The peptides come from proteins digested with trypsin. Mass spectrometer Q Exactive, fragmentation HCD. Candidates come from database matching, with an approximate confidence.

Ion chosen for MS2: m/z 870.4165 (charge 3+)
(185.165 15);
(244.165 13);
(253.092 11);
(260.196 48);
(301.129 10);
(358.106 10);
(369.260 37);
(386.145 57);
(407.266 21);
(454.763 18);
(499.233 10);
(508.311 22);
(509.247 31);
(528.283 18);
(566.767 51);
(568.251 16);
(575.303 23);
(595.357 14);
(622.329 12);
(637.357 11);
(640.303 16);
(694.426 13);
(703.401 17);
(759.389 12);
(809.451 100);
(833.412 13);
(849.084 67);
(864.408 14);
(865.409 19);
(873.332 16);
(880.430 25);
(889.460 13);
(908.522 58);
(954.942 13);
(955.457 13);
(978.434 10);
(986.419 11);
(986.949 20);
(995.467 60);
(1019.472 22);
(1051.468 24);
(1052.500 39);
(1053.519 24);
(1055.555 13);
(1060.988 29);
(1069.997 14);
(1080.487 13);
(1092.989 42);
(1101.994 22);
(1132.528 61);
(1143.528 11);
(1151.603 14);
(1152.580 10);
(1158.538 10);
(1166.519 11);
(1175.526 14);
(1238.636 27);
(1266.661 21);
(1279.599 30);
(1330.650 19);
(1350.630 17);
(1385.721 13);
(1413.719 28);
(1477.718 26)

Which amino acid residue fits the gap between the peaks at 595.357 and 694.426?
Measured gap 99.069 versus residue mass 99.068: a match to valine (V).

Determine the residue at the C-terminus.
K = lysine.

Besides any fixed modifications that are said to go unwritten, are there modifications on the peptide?
Yes, the peptide carries oxidation on M9.

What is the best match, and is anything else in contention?
LVRPEVDVM[+15.9949]CTAFHDNEETFLK
P(correct): 0.99

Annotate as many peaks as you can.
ion	m/z
b7	809.451
parent-CH4SO³⁺	849.084
y9	1132.528
y8	995.467
b8	908.522
y9²⁺	566.767
y2	260.196
b19-H2O²⁺	1092.989
b3	369.260
y10	1279.599
b13-CH4SO	1413.719
b13	1477.718
b18²⁺	1051.468
y4	508.311
b19²⁺	1101.994
y3	407.266
b17²⁺	986.949
b12	1330.650
b15²⁺	865.409
b9²⁺	528.283
b8²⁺	454.763
y11	1350.630
y10²⁺	640.303
a2	185.165
parent-H2O³⁺	864.408
b5	595.357
b20²⁺	1175.526
b9	1055.555
b6	694.426
internal-HD	253.092
y5	637.357
b20-H2O²⁺	1166.519
y8-NH3	978.434

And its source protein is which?
Albumin (ALB, P02768), residues 139 to 160.